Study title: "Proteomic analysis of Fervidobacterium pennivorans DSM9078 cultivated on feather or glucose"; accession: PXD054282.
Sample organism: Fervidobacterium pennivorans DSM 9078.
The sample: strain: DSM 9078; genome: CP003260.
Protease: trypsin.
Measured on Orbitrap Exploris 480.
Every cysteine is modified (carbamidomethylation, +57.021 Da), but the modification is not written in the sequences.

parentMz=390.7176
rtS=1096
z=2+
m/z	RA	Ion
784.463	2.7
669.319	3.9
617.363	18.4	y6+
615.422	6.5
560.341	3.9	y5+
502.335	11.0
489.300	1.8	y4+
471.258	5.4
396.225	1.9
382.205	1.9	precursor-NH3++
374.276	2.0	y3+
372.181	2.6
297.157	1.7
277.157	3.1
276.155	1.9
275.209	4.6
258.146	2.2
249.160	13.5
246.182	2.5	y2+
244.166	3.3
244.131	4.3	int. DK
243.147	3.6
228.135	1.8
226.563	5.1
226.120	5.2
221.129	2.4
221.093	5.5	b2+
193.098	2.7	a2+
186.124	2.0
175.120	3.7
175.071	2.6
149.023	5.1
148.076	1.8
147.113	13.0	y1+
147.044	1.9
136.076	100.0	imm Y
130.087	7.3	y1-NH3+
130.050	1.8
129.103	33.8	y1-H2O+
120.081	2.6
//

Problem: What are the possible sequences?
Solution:
1) YGADKVK [near certain]

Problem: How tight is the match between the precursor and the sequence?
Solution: Theory gives m/z 390.7162; the error is then +3.7 ppm.

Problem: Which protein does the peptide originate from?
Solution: Threonine--tRNA ligase (thrS, H9UC13), residues 88 to 94.